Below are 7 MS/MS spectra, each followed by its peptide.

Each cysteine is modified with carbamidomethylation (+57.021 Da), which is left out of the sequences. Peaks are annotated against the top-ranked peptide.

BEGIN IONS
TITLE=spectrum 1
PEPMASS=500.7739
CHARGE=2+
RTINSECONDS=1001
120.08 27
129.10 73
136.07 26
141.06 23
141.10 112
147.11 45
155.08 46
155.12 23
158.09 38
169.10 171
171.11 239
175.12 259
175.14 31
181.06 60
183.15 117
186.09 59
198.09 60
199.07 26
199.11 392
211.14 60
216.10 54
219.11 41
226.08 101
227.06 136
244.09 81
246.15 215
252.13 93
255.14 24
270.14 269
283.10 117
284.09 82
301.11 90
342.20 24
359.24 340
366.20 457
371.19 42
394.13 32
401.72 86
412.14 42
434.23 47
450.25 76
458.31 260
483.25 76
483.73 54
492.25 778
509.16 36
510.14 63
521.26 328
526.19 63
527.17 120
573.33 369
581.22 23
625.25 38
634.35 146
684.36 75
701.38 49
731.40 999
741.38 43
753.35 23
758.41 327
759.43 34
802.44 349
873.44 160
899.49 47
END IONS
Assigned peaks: [(175.12, "y1 +R"), (434.23, "y4 +SAT"), (521.26, "y5 +S"), (634.35, "y6 +I"), (731.40, "y7 +P"), (366.20, "y7(2+)"), (802.44, "y8 +A"), (401.72, "y8(2+)"), (899.49, "y9 +P"), (450.25, "y9(2+)"), (199.11, "b2 +TP"), (270.14, "b3 +A"), (158.09, "y1-NH3"), (252.13, "b3-H2O"), (171.11, "a2"), (141.10, "internal PA-CO"), (169.10, "internal PA"), (183.15, "internal PI-CO"), (211.14, "internal PI")]
Top hit: TPAPISSATR 0.99

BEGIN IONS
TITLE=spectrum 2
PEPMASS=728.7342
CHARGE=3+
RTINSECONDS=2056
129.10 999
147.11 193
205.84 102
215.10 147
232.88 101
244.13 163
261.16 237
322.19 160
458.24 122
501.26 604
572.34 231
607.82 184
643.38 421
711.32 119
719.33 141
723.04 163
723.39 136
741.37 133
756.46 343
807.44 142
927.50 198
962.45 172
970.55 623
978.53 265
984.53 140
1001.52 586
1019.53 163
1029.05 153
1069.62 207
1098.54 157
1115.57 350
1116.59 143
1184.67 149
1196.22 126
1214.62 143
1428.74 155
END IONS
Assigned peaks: [(147.11, "y1 +K"), (261.16, "y2 +N"), (1001.52, "y9"), (501.26, "y9(2+)"), (1115.57, "y10 +N"), (1214.62, "y11 +V"), (607.82, "y11(2+)"), (1428.74, "y13 +VD"), (927.50, "y18(2+)"), (572.34, "b6"), (643.38, "b7 +A"), (322.19, "b7(2+)"), (756.46, "b8 +L"), (970.55, "b10 +VD"), (1069.62, "b11 +V"), (129.10, "y1-H2O"), (244.13, "y2-NH3"), (1098.54, "y10-NH3"), (215.10, "internal VD")]
Top hit: KTTAAVALVDVNPEDKSALNK 0.90

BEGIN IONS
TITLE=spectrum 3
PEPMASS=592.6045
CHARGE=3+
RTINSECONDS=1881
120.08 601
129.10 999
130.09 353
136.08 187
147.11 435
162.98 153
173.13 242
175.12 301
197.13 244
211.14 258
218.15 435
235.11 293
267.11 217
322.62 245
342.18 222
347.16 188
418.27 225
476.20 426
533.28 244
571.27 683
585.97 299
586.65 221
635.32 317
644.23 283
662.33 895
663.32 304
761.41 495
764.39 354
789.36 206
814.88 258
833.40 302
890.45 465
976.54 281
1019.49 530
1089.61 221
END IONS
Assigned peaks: [(147.11, "y1 +K"), (218.15, "y2 +A"), (418.27, "y4 +SL"), (662.33, "y6 +ED"), (761.41, "y7 +V"), (890.45, "y8 +E"), (1019.49, "y9 +E"), (635.32, "y11(2+) +HL"), (814.88, "y14(2+) +ETE"), (644.23, "b5"), (322.62, "b5(2+)"), (129.10, "y1-H2O"), (130.09, "y1-NH3"), (571.27, "precursor-CH4SO(3+)")]
Top hit: M[+15.9949]ETEHLEEVEDSLAK 0.99

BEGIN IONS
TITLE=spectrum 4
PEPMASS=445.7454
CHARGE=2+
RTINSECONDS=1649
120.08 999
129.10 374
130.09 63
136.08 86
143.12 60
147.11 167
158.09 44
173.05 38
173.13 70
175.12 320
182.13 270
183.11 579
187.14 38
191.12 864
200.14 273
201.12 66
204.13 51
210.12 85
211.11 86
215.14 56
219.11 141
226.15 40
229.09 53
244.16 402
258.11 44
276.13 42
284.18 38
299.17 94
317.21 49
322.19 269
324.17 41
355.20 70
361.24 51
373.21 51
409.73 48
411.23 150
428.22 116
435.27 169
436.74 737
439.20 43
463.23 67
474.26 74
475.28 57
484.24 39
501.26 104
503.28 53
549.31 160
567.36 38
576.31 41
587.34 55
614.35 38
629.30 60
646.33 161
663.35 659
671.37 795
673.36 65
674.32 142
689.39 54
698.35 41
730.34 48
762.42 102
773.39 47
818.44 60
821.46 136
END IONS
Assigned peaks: [(175.12, "y1 +R"), (322.19, "y2 +F"), (435.27, "y3 +L"), (549.31, "y4 +N"), (663.35, "y5 +N"), (762.42, "y6 +V"), (158.09, "y1-NH3"), (646.33, "y5-NH3"), (210.12, "b2-H2O"), (211.11, "b2-NH3"), (324.17, "b3-H2O"), (698.35, "b6-H2O"), (200.14, "a2"), (436.74, "precursor-H2O(2+)"), (229.09, "internal NN"), (120.08, "Imm-F")]
Top hit: QVNNLFR 0.99

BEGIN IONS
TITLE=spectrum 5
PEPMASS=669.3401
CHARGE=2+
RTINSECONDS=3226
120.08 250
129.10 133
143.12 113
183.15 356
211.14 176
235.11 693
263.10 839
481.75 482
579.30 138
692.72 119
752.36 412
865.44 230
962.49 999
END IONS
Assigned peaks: [(752.36, "y6"), (865.44, "y7 +I"), (962.49, "y8 +P"), (481.75, "y8(2+)"), (263.10, "b2 +DF"), (129.10, "y1-H2O"), (235.11, "a2"), (183.15, "internal LP-CO"), (211.14, "internal LP"), (120.08, "Imm-F")]
Top hit: DFLPIFNEQSK 0.90

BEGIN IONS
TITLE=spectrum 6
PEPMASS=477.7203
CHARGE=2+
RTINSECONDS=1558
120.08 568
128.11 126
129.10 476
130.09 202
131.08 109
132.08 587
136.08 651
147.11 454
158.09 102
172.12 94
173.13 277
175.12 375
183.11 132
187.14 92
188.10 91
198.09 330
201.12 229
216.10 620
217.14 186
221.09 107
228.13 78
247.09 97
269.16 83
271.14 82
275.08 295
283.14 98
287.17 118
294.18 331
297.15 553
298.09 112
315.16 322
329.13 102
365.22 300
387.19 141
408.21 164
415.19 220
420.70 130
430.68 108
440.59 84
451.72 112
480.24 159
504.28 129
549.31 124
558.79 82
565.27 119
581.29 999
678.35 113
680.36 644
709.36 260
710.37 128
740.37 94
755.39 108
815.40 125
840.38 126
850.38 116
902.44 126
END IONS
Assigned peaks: [(147.11, "y1 +K"), (294.18, "y2 +F"), (365.22, "y3 +A"), (480.24, "y4 +D"), (581.29, "y5 +T"), (680.36, "y6 +V"), (840.38, "y7 +C"), (420.70, "y7(2+)"), (275.08, "b2 +NC"), (129.10, "y1-H2O"), (130.09, "y1-NH3"), (247.09, "a2"), (387.19, "internal VTDA"), (120.08, "Imm-F")]
Top hit: NCVTDAFK 0.99

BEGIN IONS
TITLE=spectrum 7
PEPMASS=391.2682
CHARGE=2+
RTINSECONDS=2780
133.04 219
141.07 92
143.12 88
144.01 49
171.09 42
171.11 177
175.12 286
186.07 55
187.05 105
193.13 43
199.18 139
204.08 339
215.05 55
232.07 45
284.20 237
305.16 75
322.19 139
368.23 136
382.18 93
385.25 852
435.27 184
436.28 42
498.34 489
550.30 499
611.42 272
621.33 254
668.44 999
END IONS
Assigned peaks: [(175.12, "y1 +R"), (385.25, "y3 +PL"), (498.34, "y4 +L"), (611.42, "y5 +L"), (668.44, "y6 +G"), (171.11, "b2 +LG"), (284.20, "b3 +L"), (368.23, "y3-NH3"), (143.12, "a2")]
Top hit: LGLLPLR 0.99

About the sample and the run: Biological source: Caenorhabditis elegans. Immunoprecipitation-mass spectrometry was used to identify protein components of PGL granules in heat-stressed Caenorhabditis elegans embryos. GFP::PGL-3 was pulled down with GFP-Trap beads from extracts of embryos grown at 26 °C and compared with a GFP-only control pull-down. Sample details: material: embryos; treatment: heat stress (26 °C); extract: GFP-Trap immunoprecipitation. Proteins were cut into peptides with trypsin. Setup: Orbitrap Exploris 480, HCD.